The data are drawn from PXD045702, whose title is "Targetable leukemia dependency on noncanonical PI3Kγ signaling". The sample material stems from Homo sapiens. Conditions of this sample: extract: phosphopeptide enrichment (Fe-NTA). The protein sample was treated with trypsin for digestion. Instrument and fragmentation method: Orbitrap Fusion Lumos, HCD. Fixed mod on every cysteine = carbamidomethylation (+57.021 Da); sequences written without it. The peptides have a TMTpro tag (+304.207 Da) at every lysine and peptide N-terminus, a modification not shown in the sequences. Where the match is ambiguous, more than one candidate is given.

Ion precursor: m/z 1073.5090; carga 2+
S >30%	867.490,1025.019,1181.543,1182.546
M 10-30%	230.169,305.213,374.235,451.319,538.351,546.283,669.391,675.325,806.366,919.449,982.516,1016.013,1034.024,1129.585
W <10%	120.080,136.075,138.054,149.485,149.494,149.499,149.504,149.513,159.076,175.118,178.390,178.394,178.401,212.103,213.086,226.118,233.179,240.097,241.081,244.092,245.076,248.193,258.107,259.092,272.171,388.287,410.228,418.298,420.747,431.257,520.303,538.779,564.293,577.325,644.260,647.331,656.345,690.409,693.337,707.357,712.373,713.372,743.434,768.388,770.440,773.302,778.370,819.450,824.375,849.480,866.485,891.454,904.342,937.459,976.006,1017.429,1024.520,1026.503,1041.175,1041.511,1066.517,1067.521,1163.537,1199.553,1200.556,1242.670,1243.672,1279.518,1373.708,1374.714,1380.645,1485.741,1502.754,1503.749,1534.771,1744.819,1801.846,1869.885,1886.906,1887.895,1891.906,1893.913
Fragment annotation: 451.32: y1 +K | 538.35: y2 +S | 669.39: y3 +M | 770.44: y4 +T | 867.49: y5 +P | 982.52: y6 +D | 1129.59: y7 +F | 1242.67: y8 +I | 1373.71: y9 +M | 1502.75: y10 +E | 644.26: b3 +S[+79.9663]GD | 773.30: b4 +E | 904.34: b5 +M | 1017.43: b6 +I | 1279.52: b8 +FD | 849.48: y5-18 | 431.26: b2-98 | 546.28: b3-98 | 675.33: b4-98 | 806.37: b5-98 | 919.45: b6-98 | 1066.52: b7-98 | 1181.54: b8-98 | 1024.52: parent-98^2 | 120.08: imm(F) | 305.21: cleaved tag | 1067.52: b7-98 isotope | 1182.55: b8-98 isotope | 1243.67: y8 isotope | 1374.71: y9 isotope | 1503.75: y10 isotope
Possible peptides:
1) S[+79.9663]GDEMIFDPTMSK	very strong, 99%
Modifications: phosphorylation on S1
Calculated monoisotopic mass: 2145.0020 Da
Precursor error: +0.7 ppm
Bonds covered: 10 of 12
Observed mass: 2145.003 Da
Order not fixed by the main ion series: S1-D3